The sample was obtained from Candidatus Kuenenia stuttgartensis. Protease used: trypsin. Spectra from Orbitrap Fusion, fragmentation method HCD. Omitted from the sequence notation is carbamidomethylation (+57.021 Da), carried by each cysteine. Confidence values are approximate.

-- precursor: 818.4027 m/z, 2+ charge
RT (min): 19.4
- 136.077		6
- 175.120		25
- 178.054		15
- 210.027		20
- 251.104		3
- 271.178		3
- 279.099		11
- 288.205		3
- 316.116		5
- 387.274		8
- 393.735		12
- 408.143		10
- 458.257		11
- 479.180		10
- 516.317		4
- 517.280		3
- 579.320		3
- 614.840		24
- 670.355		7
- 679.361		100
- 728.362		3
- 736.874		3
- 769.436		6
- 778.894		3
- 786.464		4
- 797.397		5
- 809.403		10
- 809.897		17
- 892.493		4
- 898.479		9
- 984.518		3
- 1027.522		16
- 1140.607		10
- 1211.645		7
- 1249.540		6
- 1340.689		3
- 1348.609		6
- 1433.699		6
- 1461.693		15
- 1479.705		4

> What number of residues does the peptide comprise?
13 amino acid residues.

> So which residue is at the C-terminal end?
Arginine (R)

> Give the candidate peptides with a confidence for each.
YDEALEENREVLR - confident

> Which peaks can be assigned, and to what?
175.12 y1, 288.21 y2, 387.27 y3, 516.32 y4, 786.46 y6, 393.74 y6 2+, 458.26 y7 2+, 579.32 y9 2+, 614.84 y10 2+, 679.36 y11 2+, 736.87 y12 2+, 279.10 b2, 408.14 b3, 479.18 b4, 1249.54 b10, 1348.61 b11, 1461.69 b12, 271.18 y2-NH3, 769.44 y6-NH3, 898.48 y7-NH3, 1027.52 y8-NH3, 1140.61 y9-NH3, 1211.65 y10-NH3, 1340.69 y11-NH3, 670.36 y11-H2O 2+, 728.36 y12-NH3 2+, 251.10 a2, 1433.70 a12, 809.40 p-H2O 2+, 809.90 p-NH3 2+, 316.12 internal DEA, 136.08 immonium Y

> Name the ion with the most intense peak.
Ion y11 2+ is the peak at m/z 679.361: the last 11 residues (EALEENREVLR), charge 2+.

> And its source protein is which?
Uncharacterized protein (kustc0695, Q1PW29, Kuenenia stuttgartiensis), residues 308 to 320 (shared; other genes: 1).

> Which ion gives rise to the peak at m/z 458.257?
The signal at m/z 458.257 corresponds to y7 2+, namely the last 7 residues (ENREVLR), charge 2+.

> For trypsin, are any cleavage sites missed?
The enzyme failed to cut after R9, giving a count of 1.